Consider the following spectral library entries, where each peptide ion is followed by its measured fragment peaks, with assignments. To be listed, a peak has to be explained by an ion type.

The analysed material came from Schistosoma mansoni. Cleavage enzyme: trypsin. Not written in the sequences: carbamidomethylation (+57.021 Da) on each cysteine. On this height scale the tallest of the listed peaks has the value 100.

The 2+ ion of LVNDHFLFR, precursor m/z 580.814
86.097 | 100 immonium L/I; 87.056 | 5 immonium N; 110.072 | 28 immonium H; 175.119 | 26 y1+; 185.165 | 61 a2+; 213.160 | 13 b2+;
214.119 | 4 VN internal; 253.093 | 3 DH internal; 285.135 | 5 HF internal; 305.162 | 7 y2-NH3+; 322.188 | 11 y2+; 367.137 | 7 NDH internal;
400.163 | 2 DHF internal; 435.272 | 23 y3+; 514.206 | 9 NDHF internal; 524.273 | 6 y8++; 702.378 | 2 y5-NH3+; 719.398 | 91 y5+;
726.360 | 2 b6+; 834.425 | 25 y6+; 930.457 | 4 y7-H2O+; 931.442 | 11 y7-NH3+; 948.468 | 96 y7+; 1047.538 | 4 y8+
Reliability: very strong

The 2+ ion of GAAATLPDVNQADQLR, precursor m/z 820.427
129.066 | 1 b2+; 175.119 | 3 y1+; 200.103 | 6 b3+; 213.087 | 2 PD internal; 226.119 | 3 AAT-H2O internal; 242.150 | 1 QL internal;
244.129 | 1 AAT internal; 271.141 | 2 b4+; 288.203 | 1 y2+; 354.177 | 6 b5-H2O+; 372.188 | 3 b5+; 416.262 | 9 y3+;
467.261 | 8 b6-H2O+; 485.273 | 3 b6+; 531.289 | 2 y4+; 602.328 | 2 y5+; 730.386 | 2 y6+; 844.428 | 7 y7+;
943.495 | 16 y8+; 1058.524 | 4 y9+; 1138.551 | 3 y10-NH3+; 1155.575 | 100 y10+; 1268.659 | 8 y11+; 1369.710 | 9 y12+
Reliability: very strong

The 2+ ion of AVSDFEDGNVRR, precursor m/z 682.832
102.055 | 5 immonium E; 112.087 | 19 immonium R-NH3; 120.081 | 39 immonium F; 143.118 | 100 a2+; 171.113 | 37 b2+; 175.119 | 62 y1+;
203.066 | 5 SD internal; 258.145 | 3 b3+; 277.119 | 9 FE internal; 314.194 | 4 y2-NH3+; 331.221 | 3 y2+; 350.135 | 10 SDF internal;
355.162 | 3 b4-H2O+; 373.172 | 9 b4+; 392.145 | 5 DFE internal; 427.242 | 14 GNVR internal; 479.175 | 5 SDFE internal; 584.326 | 30 y5-NH3+;
601.353 | 89 y5+; 699.352 | 25 y6-NH3+; 764.312 | 8 b7+; 827.411 | 4 y7-H2O+; 828.397 | 32 y7-NH3+; 975.464 | 19 y8-NH3+;
992.493 | 25 y8+; 1176.538 | 6 y10-H2O+; 1177.526 | 49 y10-NH3+; 1190.540 | 8 b11+; 1364.650 | 78 parent+
Reliability: very strong